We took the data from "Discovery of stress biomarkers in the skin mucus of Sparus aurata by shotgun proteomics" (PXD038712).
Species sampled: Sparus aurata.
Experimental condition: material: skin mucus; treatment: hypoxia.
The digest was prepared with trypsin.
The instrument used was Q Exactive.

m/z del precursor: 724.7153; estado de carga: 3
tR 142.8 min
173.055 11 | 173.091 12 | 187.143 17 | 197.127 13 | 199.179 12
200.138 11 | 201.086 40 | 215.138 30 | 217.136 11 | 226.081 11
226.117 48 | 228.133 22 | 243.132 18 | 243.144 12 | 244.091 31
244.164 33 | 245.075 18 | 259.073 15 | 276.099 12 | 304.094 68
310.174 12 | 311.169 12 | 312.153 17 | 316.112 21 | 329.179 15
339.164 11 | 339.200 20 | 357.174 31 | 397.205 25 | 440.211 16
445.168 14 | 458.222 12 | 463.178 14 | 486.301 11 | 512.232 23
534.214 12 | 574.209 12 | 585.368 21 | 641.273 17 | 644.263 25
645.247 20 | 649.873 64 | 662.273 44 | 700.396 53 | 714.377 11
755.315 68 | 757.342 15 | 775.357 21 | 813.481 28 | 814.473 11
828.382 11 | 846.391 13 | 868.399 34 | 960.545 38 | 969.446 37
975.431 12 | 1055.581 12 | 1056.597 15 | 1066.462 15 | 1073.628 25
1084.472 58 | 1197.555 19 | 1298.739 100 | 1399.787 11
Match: DGMLENLTPQLFLDVNKPK
Confidence: 0.99
Competing matches: none found
Modifications: none
Matched intensity: 40%
Source protein: Fatty acid synthase (FASN, A0A671VFH0)
Taxon: Sparus aurata
Observed mass: 2171.124 Da
Ions assigned: 1298.739: y11 | 304.094: b3 | 649.873: y11(2+) | 700.396: y6 | 960.545: y8 | 244.164: y2 | 357.174: int. LEN | 813.481: y7 | 1073.628: y9 | 585.368: y5 | 339.200: int. PQL | 329.179: int. NLT | 1056.597: y9-17 | 276.099: a3 | 311.169: int. NLT-18 | 458.222: int. ENLT | 714.377: int. PQLFLD | 173.055: b2 | 1399.787: y12 | 339.164: int. LEN-18 | 486.301: y4
Another precursor seems to contribute: QAFDEAIAELDTLNEDSYK (3+), giving 310.174: y2 | 397.205: y3 | 512.232: y4 | 641.273: y5 | 662.273: b6 | 755.315: y6 | 775.357: b7 | 846.391: b8 | 868.399: y7 | 969.446: y8 | 975.431: b9 | 1084.472: y9 | 1197.555: y10